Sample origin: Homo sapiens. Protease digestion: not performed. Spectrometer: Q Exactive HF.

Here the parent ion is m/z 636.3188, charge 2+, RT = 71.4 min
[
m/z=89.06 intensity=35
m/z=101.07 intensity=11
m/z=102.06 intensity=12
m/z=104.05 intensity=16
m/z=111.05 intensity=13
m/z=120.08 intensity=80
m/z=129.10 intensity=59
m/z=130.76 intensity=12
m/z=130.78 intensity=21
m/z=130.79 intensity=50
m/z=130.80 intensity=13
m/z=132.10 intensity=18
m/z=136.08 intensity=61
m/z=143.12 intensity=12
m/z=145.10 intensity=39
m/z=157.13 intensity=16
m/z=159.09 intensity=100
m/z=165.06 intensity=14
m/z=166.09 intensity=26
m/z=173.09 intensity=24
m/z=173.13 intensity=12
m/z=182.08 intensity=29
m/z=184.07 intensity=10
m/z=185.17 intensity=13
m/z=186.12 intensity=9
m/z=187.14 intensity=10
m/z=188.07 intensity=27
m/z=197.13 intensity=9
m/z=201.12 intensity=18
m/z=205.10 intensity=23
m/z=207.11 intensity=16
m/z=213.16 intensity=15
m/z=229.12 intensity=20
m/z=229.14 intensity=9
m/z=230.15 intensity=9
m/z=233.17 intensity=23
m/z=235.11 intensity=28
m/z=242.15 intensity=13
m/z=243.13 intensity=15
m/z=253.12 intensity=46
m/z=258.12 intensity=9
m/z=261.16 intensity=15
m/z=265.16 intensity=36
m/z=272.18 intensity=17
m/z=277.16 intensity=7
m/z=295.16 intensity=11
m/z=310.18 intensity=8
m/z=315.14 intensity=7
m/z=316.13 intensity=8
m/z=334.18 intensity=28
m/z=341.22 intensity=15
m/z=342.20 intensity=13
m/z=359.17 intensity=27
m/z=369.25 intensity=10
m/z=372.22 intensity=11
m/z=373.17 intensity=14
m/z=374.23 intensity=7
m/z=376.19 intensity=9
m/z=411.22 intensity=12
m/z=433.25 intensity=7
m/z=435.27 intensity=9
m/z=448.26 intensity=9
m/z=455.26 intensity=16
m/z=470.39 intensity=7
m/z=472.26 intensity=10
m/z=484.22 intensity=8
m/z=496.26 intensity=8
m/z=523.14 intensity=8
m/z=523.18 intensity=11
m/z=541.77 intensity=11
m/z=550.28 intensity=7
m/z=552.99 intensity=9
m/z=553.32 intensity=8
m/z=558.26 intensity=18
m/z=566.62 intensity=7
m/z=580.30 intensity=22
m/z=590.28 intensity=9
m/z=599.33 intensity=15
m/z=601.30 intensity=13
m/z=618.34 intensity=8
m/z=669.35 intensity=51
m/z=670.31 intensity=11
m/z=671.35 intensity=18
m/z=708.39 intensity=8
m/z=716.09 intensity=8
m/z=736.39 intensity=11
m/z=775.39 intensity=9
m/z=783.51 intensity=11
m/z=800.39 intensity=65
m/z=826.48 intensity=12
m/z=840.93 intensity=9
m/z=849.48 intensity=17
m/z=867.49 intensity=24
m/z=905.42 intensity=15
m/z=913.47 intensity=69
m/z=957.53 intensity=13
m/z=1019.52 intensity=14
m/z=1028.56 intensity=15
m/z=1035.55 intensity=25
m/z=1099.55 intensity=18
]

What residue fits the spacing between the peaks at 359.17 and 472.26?
The difference is 113.09, which corresponds to leucine or isoleucine (L/I), residue mass 113.08.

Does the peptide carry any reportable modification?
Yes. Present: oxidation on M7.

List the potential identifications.
TAWLEIM[Oxidation]TKY [firm]

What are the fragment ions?
102.06 immonium E | 104.05 immonium M | 136.08 immonium Y | 145.10 a(2) | 159.09 immonium W | 173.09 b(2) | 182.08 y(1) | 310.18 y(2) | 359.17 b(3) | 411.22 y(3) | 472.26 b(4) | 541.77 y(8)-NH3 2+ | 550.28 y(8) 2+ | 558.26 y(4) | 601.30 b(5) | 671.35 y(5) | 736.39 y(6)-CH4SO | 800.39 y(6) | 849.48 y(7)-CH4SO | 913.47 y(7) | 1035.55 y(8)-CH4SO | 1099.55 y(8)